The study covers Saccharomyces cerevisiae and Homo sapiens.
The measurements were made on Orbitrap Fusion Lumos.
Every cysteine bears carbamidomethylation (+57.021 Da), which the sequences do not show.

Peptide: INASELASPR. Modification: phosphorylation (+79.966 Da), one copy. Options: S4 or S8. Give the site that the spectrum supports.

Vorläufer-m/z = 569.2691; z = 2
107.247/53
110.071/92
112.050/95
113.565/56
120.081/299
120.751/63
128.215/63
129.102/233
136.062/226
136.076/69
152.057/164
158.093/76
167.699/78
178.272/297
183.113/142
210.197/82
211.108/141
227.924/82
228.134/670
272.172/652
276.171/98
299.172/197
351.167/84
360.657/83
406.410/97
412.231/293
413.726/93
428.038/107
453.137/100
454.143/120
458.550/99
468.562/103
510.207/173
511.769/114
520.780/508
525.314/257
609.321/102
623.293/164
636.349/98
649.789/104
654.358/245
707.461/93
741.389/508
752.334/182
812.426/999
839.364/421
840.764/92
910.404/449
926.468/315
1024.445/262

INASELAS[Phospho]PR, modified at S8. The ions y4+ at 510.207, y5+ at 623.293 and y6+ at 752.334 fit S8 and not S4.

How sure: confident
Labelled peaks: 158.093 = y1-NH3+, 211.108 = b2-NH3+, 228.134 = b2+, 272.172 = y2+, 299.172 = b3+, 412.231 = y4-H3PO4+, 510.207 = y4+, 525.314 = y5-H3PO4+, 623.293 = y5+, 654.358 = y6-H3PO4+, 741.389 = y7-H3PO4+, 752.334 = y6+, 812.426 = y8-H3PO4+, 839.364 = y7+, 910.404 = y8+, 926.468 = y9-H3PO4+, 1024.445 = y9+